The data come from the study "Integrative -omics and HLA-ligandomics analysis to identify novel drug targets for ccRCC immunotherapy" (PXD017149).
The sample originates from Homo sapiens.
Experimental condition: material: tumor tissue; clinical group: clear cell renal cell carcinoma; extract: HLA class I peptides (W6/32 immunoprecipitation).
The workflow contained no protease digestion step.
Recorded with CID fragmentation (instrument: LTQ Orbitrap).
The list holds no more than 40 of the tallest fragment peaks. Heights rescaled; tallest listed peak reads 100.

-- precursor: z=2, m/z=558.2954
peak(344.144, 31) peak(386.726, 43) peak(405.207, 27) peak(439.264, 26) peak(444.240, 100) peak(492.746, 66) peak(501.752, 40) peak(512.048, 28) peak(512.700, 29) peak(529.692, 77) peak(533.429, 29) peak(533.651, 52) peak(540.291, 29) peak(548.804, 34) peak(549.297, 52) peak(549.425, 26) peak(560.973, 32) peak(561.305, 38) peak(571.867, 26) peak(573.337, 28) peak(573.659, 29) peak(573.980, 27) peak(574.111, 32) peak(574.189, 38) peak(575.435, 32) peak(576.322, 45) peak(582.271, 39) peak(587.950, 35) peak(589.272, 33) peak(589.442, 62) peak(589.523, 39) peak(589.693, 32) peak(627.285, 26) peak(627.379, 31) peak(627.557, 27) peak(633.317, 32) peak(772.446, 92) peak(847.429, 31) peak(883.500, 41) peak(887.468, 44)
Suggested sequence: VEDPVHGIHL (99%)
Mods: none; Error: -0.8 ppm; Protein match: Protein PRRC1 (PRRC1, Q96M27); Position in protein: 351-360
Ion assignments:
344.144,b3
386.726,y7^2
439.264,y4
444.240,y8^2
492.746,b9^2
576.322,y5
772.446,y7
847.429,b8
887.468,y8